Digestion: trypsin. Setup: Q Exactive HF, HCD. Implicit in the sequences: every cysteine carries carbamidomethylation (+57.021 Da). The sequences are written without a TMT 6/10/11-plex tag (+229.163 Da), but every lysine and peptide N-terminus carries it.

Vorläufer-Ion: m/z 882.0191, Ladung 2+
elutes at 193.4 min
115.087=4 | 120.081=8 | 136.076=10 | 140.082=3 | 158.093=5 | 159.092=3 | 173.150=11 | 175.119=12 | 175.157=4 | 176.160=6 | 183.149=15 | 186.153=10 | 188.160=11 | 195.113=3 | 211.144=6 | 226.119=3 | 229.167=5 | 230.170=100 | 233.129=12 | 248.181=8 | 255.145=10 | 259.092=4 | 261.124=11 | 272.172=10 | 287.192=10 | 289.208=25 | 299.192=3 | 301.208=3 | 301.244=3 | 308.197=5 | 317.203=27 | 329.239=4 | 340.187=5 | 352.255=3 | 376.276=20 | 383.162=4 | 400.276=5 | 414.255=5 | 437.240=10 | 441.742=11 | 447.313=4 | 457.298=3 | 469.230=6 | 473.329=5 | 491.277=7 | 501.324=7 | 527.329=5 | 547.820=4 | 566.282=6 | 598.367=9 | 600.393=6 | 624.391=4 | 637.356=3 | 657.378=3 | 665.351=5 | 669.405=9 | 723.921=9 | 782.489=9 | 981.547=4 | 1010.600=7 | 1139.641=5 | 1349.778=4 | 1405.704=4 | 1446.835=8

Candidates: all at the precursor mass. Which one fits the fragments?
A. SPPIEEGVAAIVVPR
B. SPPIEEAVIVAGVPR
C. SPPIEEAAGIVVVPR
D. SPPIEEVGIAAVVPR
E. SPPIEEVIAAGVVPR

E.

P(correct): 99%
Annotated peaks:
175.119	y1
272.172	y2
527.329	y5
598.367	y6
669.405	y7
782.489	y8
1010.600	y10
1139.641	y11
1349.778	y13
1446.835	y14
723.921	y14²⁺
317.203	b1
414.255	b2
624.391	b4
981.547	b7
158.093	y1-NH3
255.145	y2-NH3
289.208	a1
308.197	internal PPI
340.187	internal PIE
437.240	internal PPIE
469.230	internal PIEE
566.282	internal PPIEE
665.351	internal PPIEEV
230.170	tag ion